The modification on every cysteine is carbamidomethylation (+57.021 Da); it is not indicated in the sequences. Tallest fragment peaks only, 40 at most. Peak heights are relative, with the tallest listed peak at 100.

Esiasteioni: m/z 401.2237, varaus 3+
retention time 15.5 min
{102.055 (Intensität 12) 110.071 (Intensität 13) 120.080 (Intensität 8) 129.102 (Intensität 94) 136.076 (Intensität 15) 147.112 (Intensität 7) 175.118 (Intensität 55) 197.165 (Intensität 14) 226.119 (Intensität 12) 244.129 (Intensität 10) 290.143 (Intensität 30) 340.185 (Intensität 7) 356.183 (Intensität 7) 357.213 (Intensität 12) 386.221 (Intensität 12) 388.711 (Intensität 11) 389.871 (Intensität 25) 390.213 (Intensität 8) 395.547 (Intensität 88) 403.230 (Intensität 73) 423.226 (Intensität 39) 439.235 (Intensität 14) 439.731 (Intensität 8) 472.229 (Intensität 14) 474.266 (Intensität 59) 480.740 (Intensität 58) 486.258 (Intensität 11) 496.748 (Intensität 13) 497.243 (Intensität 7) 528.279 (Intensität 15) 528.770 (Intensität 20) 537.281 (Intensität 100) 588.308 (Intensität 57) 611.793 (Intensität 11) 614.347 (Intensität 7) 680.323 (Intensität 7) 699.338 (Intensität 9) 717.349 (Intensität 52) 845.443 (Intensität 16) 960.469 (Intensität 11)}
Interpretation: KLDKENALDR - weak, 50% / KLDKENAIDR - weak, 50%
Explained peaks (first sequence):
175.118: y(1)
290.143: y(2)
403.230: y(3)
474.266: y(4)
588.308: y(5)
717.349: y(6)
845.443: y(7)
423.226: y(7)++
960.469: y(8)
480.740: y(8)++
537.281: y(9)++
357.213: b(3)
614.347: b(5)
699.338: y(6)-H2O
472.229: y(8)-NH3++
528.279: y(9)-H2O++
528.770: y(9)-NH3++
340.185: b(3)-NH3
356.183: b(6)-NH3++
395.547: precursor-NH3+++
244.129: internal DK
102.055: E immonium

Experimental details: Sampled organism(s): Homo sapiens. For these spectra the fragmentation method was HCD.